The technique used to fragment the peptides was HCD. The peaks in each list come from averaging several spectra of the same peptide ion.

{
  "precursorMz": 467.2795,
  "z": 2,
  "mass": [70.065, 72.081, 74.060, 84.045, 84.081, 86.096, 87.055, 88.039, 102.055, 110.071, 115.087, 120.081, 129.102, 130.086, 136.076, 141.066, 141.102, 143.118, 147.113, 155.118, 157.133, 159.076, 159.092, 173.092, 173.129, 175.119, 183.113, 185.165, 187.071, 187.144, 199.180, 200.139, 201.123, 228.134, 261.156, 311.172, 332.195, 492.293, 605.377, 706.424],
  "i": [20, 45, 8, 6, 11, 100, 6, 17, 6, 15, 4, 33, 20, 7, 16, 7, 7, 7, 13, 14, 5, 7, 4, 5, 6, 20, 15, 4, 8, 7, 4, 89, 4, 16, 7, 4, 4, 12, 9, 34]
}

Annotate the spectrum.
y1 +R (175.119), y4 +AFV (492.293), y5 +I (605.377), y6 +T (706.424), b2 +NI (228.134), b3-H2O (311.172), a1 (87.055), a2 (200.139), IAF internal (332.195), imm V (72.081), imm T (74.060), imm L/I (86.096), imm F (120.081)

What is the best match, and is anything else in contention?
{"NITIAFVR": "99%"}

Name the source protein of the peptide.
ABC transporter ATP-binding/permease protein YojI (yojI, P33941), residues 117 to 124.